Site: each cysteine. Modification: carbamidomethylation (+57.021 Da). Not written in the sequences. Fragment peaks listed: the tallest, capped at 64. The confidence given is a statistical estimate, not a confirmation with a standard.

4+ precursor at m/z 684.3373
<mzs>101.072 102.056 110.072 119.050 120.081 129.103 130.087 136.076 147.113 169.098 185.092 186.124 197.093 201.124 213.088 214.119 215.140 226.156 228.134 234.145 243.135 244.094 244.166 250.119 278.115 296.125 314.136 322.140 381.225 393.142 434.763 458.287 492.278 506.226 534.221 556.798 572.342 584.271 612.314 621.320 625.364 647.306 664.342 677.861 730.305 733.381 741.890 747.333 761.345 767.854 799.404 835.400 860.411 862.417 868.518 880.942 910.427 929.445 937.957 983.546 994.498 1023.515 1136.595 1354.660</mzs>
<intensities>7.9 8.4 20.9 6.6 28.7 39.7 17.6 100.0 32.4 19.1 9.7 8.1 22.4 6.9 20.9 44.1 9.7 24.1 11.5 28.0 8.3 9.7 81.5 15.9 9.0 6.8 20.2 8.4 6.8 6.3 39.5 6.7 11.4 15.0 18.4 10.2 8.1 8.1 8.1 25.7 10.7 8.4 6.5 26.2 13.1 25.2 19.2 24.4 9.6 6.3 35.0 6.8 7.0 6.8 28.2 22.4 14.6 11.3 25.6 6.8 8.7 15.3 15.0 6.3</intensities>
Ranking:
1) VNPDTGYINYDQLEEN[Deamidated]ARLFHPK (confidence 0.99)
Modified residues: deamidation on N16
Intensity explained: 85%
Organism: Homo sapiens
Measured neutral mass: 2733.320 Da
Order not shown by the fragments: V1-N2, P3-G6, A17-F20
Labelled peaks: imm(Q) = 101.07, imm(E) = 102.06, imm(H) = 110.07, imm(F) = 120.08, y1-H2O = 129.10, y1-NH3 = 130.09, imm(Y) = 136.08, y1 = 147.11, internal PD-CO = 185.09, a2 = 186.12, b2-NH3 = 197.09, internal PD = 213.09, b2 = 214.12, internal LE-CO = 215.14, y2-H2O = 226.16, internal IN = 228.13, internal LE = 243.14, internal DQ = 244.09, y2 = 244.17, internal NY-CO = 250.12, internal NY = 278.12, internal PDT-H2O = 296.13, internal PDT = 314.14, internal TGY = 322.14, y3 = 381.23, internal NYD = 393.14, y7++ = 434.76, y8++ = 492.28, internal INYD = 506.23, internal PDTGY = 534.22, y9++ = 556.80, b6 = 584.27, y10-H2O++ = 612.31, y10++ = 621.32, internal PDTGYI = 647.31, y11++ = 677.86, b7-NH3 = 730.31, y12-NH3++ = 733.38, y12++ = 741.89, b7 = 747.33, y13++ = 799.40, b8 = 860.41, y7 = 868.52, y14++ = 880.94, y15-NH3++ = 929.45, y15++ = 937.96, y8 = 983.55, y16++ = 994.50

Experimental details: organism=Homo sapiens. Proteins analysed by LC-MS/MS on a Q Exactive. Recorded for this sample: method: Q Exactive, LC-MS/MS. The proteins were cleaved with trypsin. Acquired with HCD fragmentation.